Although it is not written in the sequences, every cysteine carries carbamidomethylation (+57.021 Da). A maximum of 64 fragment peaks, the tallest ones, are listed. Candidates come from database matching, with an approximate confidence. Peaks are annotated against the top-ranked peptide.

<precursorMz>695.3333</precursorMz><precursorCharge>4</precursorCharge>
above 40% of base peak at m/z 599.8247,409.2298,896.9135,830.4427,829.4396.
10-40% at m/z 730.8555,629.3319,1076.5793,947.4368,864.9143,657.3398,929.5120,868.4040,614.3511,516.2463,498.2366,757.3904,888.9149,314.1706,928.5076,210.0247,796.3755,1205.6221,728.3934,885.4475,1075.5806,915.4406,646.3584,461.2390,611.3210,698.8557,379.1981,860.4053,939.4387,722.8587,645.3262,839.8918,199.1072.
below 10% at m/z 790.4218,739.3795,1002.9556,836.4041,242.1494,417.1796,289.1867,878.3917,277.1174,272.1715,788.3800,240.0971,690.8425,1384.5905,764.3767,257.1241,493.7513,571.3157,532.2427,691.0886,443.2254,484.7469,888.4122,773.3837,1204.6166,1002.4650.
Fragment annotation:
272.17,y2 +PR
409.23,y3 +H
571.32,y10^2+
599.82,y11^2+ +G
657.34,y12^2+ +D
730.86,y13^2+ +M[Oxidation]
796.38,y14^2+ +M
839.89,y15^2+ +S
868.40,y16^2+ +G
896.91,y17^2+ +G
947.44,y18^2+ +T
199.11,b2 +TP
417.18,b4 +MS
516.25,b5 +V
629.33,b6 +L
757.39,b7 +Q
885.45,b8 +Q
698.86,y13-64^2+
764.38,y14-64^2+
836.40,y16-64^2+
864.91,y17-64^2+
915.44,y18-64^2+
1002.47,y19-18^2+
1002.96,y19-17^2+
498.24,b5-18
611.32,b6-18
739.38,b7-18
242.15,int LQ
257.12,int QQ
Leading candidate: TPMSVLQQTGGSMM[Oxidation]DGPGPRIPDHPR
Confidence in the match: more likely than not, 65%
Next best: TPMSVLQQTGGSM[Oxidation]MDGPGPRIPDHPR (less likely, 30%)
Positional isomers that this scan does not fully resolve.
Observed mass: 2777.304 Da

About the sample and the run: The sample derives from Mus musculus. Conditions of this sample: strain: E14TG2a embryonic stem cells; material: nuclear extract; genotype: 3xHA-E2F6 expressing; treatment: anti-HA immunoprecipitation. Instrument of acquisition: Q Exactive Plus.